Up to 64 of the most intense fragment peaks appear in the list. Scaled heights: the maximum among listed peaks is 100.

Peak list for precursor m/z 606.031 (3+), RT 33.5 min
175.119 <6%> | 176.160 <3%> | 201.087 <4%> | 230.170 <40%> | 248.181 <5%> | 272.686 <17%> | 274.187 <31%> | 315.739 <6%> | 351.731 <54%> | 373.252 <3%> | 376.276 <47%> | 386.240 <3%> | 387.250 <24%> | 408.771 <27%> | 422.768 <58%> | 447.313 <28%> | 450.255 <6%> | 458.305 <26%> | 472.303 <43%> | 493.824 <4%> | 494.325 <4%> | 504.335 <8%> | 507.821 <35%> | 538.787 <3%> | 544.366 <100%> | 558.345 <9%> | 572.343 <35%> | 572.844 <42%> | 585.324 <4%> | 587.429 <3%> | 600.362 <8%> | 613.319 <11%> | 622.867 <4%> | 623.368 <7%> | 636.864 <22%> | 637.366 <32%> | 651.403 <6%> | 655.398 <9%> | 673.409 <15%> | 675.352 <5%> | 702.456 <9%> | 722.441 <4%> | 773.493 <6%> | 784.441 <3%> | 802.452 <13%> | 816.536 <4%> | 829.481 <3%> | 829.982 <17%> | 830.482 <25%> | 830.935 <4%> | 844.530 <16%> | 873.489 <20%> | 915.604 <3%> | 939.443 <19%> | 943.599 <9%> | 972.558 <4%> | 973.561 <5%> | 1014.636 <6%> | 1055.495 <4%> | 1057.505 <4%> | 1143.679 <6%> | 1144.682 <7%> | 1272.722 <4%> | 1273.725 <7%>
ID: (tmt)-K(tmt)DAAVAEEPAK(tmt)
Match confidence: confident, 99%
Modifications: a TMT 6/10/11-plex tag on the N-terminus, a TMT 6/10/11-plex tag on K1 and a TMT 6/10/11-plex tag on K11
Chemical formula: C72[13C]12H141N16[15N]3O24
Calculated monoisotopic mass: 1815.0710 Da
Bonds covered: 10 of 10
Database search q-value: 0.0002
Protein: Protein bangles and beads (bnb, P29746)
Position in protein: 230-240
Organism: Drosophila melanogaster
Precursor neutral mass: 1815.071 Da
Annotated peaks: 201.087 = int. AE; 230.170 = intact tag; 272.686 = y3++; 351.731 = b2++; 376.276 = y1; 387.250 = b3++; 422.768 = b4++; 447.313 = y2; 472.303 = b5++; 507.821 = b6++; 544.366 = y3; 572.343 = b7++; 572.844 = b7++ isotope; 587.429 = b1; 636.864 = b8++; 637.366 = b8++ isotope; 655.398 = y4-H2O; 673.409 = y4; 702.456 = b2; 773.493 = b3; 784.441 = y5-H2O; 802.452 = y5; 816.536 = a4; 844.530 = b4; 873.489 = y6; 915.604 = a5; 943.599 = b5; 972.558 = y7; 973.561 = y7 isotope; 1014.636 = b6; 1143.679 = b7; 1144.682 = b7 isotope; 1272.722 = b8

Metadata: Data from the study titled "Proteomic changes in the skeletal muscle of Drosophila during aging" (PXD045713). Sampled organism(s): Drosophila melanogaster. Recorded for this sample: run type: fraction series; strain: w1118; material: thorax (skeletal muscle), male; mixed conditions: age 1 week and 8 weeks; fraction: 12. Protease for the digest: trypsin. MS instrument: Orbitrap Fusion | fragmentation: HCD.